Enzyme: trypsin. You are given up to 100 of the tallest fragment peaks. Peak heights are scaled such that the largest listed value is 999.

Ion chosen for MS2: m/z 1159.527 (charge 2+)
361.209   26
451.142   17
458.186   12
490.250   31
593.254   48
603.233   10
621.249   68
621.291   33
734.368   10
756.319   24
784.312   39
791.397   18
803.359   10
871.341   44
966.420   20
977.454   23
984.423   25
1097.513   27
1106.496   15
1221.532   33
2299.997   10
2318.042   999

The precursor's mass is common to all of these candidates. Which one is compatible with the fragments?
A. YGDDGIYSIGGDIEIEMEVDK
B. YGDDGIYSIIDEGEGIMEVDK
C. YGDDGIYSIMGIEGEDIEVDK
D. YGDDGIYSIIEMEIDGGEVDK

Result: B, YGDDGIYSIIDEGEGIMEVDK.

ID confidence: secure, 99%
Assignments: y(3) +VDK = 361.209 | y(4) +E = 490.250 | y(5) +M = 621.291 | y(6) +I = 734.368 | y(7) +G = 791.397 | y(9) +GE = 977.454 | y(10) +E = 1106.496 | y(11) +D = 1221.532 | b(4) = 451.142 | b(6) +GI = 621.249 | b(7) +Y = 784.312 | b(8) +S = 871.341 | b(9) +I = 984.423 | b(10) +I = 1097.513 | b(6)-H2O = 603.233 | b(9)-H2O = 966.420 | a(6) = 593.254 | a(7) = 756.319 | precursor = 2318.042